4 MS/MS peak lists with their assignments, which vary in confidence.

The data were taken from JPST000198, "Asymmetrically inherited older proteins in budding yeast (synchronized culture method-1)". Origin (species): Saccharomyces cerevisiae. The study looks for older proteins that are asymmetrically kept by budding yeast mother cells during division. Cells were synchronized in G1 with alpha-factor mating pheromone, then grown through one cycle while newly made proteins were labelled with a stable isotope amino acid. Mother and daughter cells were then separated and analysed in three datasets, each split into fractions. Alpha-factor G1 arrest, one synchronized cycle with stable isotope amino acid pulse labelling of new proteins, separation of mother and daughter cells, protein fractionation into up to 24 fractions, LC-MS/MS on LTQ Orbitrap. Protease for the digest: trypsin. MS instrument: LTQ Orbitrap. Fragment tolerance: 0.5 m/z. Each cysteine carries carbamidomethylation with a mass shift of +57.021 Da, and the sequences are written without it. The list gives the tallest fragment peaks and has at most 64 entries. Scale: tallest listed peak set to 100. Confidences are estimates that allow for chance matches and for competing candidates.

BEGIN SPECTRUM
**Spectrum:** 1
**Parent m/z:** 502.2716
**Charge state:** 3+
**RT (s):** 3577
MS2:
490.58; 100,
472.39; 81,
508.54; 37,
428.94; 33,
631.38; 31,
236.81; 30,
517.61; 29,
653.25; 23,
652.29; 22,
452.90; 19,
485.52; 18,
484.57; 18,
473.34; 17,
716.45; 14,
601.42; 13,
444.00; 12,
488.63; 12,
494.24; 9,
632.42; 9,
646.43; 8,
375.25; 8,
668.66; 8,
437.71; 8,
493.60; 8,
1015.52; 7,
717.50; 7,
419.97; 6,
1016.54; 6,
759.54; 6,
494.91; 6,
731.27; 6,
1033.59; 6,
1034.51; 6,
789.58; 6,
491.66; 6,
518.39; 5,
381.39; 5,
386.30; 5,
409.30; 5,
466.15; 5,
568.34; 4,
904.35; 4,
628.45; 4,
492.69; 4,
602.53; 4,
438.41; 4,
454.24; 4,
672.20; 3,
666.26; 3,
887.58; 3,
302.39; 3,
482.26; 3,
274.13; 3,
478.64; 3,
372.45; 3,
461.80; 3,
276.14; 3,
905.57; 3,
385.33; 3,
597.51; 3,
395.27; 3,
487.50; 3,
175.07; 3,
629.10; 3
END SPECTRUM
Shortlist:
1. FKEILGTDEPTVR | 0.99
Modifications: none
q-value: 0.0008
Residues whose order the peaks leave open: F1-I4, T11-R13
Annotated peaks:
375.25 → y3
472.39 → y4
236.81 → y4^2
601.42 → y5
716.45 → y6
409.30 → y7^2
437.71 → y8^2
494.24 → y9^2
631.38 → b5
789.58 → b7
395.27 → b7^2
452.90 → b8^2
1033.59 → b9
517.61 → b9^2
428.94 → y8-H2O^2
485.52 → y9-H2O^2
444.00 → b8-H2O^2
508.54 → b9-H2O^2
473.34 → y4 iso1
602.53 → y5 iso1
632.42 → b5 iso1
717.50 → y6 iso1

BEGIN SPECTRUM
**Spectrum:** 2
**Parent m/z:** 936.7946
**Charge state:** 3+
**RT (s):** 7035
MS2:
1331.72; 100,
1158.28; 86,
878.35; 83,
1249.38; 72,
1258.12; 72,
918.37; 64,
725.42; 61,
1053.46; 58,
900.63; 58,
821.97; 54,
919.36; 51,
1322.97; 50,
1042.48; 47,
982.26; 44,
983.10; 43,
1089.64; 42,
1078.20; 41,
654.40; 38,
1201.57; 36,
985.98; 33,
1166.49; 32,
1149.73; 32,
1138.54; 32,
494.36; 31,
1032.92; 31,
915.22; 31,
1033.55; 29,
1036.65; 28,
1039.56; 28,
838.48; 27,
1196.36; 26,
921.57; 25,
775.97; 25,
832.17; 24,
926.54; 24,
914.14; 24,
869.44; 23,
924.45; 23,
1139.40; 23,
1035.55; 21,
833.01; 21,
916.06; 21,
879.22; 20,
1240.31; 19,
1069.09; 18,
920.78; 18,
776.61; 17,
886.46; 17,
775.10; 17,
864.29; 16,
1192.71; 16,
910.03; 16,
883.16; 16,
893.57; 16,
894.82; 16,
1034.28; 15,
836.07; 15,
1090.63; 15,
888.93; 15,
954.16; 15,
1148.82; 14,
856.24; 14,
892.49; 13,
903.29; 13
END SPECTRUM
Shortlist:
1. FEALAAHDAIVECSGALNTLACSLFK | 0.99
Modifications: only the fixed ones
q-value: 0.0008
Residues whose order the peaks leave open: F1-A9, E12-A16, N18-T19, F25-K26
Annotated peaks:
494.36 → y4
654.40 → y5
725.42 → y6
838.48 → y7
1053.46 → y9
1166.49 → y10
836.07 → y15^2
926.54 → b9
1039.56 → b10
1138.54 → b11
821.97 → b16^2
878.35 → b17^2
985.98 → b19^2
1042.48 → b20^2
1078.20 → b21^2
1158.28 → b22^2
1201.57 → b23^2
1258.12 → b24^2
921.57 → y8-H2O
869.44 → b17-H2O^2
1033.55 → b20-H2O^2
1069.09 → b21-H2O^2
1192.71 → b23-H2O^2

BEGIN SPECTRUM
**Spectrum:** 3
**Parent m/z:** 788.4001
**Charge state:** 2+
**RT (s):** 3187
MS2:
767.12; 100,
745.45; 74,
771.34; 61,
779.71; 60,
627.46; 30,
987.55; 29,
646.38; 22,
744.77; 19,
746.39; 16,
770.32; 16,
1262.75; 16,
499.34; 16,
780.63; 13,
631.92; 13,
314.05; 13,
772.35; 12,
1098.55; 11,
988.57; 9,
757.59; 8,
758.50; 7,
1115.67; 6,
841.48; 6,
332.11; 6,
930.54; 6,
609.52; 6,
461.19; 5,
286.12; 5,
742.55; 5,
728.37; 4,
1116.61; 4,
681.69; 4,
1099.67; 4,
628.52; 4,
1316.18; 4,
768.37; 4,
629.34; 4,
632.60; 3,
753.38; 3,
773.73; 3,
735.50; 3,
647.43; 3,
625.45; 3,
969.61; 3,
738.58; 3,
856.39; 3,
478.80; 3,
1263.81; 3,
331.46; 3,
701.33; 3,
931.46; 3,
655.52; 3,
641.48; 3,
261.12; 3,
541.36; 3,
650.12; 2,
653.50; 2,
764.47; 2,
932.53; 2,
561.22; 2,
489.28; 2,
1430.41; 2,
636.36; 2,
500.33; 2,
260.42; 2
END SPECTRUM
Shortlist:
1. DDMKVDDAIELALK | 0.40
2. SSSAKQNQVSMPPSK | 0.15
3. DDMVKDDAIELALK | 0.10
4. anything else | 0.35
Annotated peaks (top candidate):
757.59 → y7
987.55 → y9
314.05 → y3-NH3
969.61 → y9-H2O
561.22 → a5
779.71 → prec-H2O^2
988.57 → y9 iso1

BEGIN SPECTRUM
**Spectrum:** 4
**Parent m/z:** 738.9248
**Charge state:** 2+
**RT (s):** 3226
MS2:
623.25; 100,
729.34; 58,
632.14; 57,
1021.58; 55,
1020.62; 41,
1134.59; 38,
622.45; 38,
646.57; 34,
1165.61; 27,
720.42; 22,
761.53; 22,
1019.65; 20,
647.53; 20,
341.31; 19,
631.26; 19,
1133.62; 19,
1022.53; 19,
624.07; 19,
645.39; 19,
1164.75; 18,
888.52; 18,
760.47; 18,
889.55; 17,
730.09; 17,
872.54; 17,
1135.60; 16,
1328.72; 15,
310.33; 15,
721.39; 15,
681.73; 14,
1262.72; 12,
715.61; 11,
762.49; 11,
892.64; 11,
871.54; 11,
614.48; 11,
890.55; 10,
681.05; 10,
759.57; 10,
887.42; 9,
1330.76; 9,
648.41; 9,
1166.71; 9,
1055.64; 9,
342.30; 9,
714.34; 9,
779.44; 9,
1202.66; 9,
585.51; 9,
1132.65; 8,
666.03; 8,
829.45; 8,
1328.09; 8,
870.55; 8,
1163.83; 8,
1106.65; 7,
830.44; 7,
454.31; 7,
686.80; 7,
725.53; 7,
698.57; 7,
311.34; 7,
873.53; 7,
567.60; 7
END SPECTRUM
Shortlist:
1. KLETLINQDFKK | 0.90
Modifications: none
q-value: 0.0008
Residues whose order the peaks leave open: K1-E3, T4-L5, N7-D9
Annotated peaks:
779.44 → y6
892.64 → y7
1106.65 → y9
585.51 → b5
698.57 → b6
1055.64 → b9
1202.66 → b10
1330.76 → b11
454.31 → b4-H2O
567.60 → b5-H2O
666.03 → b11^2 or y11-H2O^2
730.09 → prec-H2O^2